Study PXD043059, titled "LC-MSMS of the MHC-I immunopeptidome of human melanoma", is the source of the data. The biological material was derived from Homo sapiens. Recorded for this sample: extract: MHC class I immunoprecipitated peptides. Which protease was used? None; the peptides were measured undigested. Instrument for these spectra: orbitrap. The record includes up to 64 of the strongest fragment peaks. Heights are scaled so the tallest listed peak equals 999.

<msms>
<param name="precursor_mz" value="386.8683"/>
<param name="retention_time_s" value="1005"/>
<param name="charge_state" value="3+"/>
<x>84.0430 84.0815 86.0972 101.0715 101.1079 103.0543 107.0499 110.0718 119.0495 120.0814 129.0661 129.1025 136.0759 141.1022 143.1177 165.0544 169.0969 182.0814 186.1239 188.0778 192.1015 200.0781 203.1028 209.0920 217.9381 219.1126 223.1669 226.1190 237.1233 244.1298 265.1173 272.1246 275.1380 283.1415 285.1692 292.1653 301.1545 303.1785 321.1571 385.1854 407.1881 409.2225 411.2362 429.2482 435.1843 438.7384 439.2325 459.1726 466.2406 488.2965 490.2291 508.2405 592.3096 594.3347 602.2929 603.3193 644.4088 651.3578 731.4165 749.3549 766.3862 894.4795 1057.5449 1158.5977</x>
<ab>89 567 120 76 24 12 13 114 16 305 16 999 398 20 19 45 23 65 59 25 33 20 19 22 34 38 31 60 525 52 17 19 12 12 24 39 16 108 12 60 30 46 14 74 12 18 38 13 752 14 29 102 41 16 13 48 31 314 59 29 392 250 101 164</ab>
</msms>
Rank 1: TYKDGKGARY
Posterior probability: 99%
Formula: C51H79N15O16
Monoisotopic mass: 1157.5829 Da
Mass error: +0.1 ppm
Intensity explained: 62%
Bonds covered: 8 of 9
Source protein: Cathepsin Z (CTSZ, Q9UBR2)
Measured neutral mass: 1157.583 Da
Fragment ions:
  466.2406 y4
  84.0815 imm(K-NH3)
  237.1233 a2
  136.0759 imm(Y)
  766.3862 y7
  651.3578 y6
  894.4795 y8
  1158.5977 precursor
  508.2405 b4
  1057.5449 y9
  101.0715 internal-GA-CO
  429.2482 internal-KDGK
  182.0814 y1
  186.1239 internal-GK
  244.1298 internal-KD
  409.2225 y3
  292.1653 internal-YK
  439.2325 y8-NH3(2+)
  490.2291 b4-H2O
  749.3549 y7-NH3
  285.1692 internal-GAR
  101.1079 imm(K)
  438.7384 y8-H2O(2+)
  265.1173 b2
  594.3347 y5
  129.0661 internal-GA
  321.1571 y2-NH3